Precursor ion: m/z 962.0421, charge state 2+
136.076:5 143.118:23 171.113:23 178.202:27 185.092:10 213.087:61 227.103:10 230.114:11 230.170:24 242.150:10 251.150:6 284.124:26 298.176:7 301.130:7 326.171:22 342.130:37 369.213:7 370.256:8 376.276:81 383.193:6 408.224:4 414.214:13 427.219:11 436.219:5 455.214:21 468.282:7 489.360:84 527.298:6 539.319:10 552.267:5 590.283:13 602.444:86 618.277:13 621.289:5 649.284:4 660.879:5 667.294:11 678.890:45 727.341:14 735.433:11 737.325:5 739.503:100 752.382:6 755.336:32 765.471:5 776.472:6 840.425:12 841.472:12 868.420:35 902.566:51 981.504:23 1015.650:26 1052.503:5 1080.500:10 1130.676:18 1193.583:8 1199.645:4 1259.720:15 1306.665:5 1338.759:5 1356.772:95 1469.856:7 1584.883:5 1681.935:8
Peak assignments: 376.28 (y1) | 489.36 (y2) | 602.44 (y3) | 739.50 (y4) | 902.57 (y5) | 1015.65 (y6) | 1130.68 (y7) | 1259.72 (y8) | 1356.77 (y9) | 678.89 (y9^2) | 1469.86 (y10) | 735.43 (y10^2) | 1584.88 (y11) | 1681.94 (y12) | 841.47 (y12^2) | 171.11 (b2) | 242.15 (b3) | 1338.76 (y9-H2O) | 436.22 (b5-H2O) | 143.12 (a2) | 185.09 (internal PD-CO) | 213.09 (internal PD) | 227.10 (internal PE) | 251.15 (internal HL) | 284.12 (internal APD) | 301.13 (internal YH) | 326.17 (internal PDL) | 342.13 (internal PED) | 414.21 (internal LYH) | 455.21 (internal DLPE) | 527.30 (internal LYHL) | 552.27 (internal PDLPE) | 618.28 (internal PEDLY) | 667.29 (internal PDLPED) | 755.34 (internal PEDLYH) | 136.08 (imm Y) | 230.17 (intact tag)
Peptide: GLAPDLPEDLYHLIK(tmt)
ID confidence: secure, 99%
PTMs: a TMT 6/10/11-plex tag on K15
Error: -1.0 ppm
Source protein: Small ribosomal subunit protein uS15 (Rps13, P62301)
Species: Mus musculus
Observed mass: 1922.070 Da
Order taken from the database: G1-L2

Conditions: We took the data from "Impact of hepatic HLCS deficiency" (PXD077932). Species: Mus musculus. Recorded for this sample: run type: fraction series; material: liver; genotype: Hlcs floxed; time: 24 h fasted; tmt mix: eGFP-injected control and iCre-injected Hlcs liver knockout; fraction: 1. The protein sample was treated with trypsin for digestion. Fragment spectra were generated by HCD and measured on Orbitrap Fusion Lumos.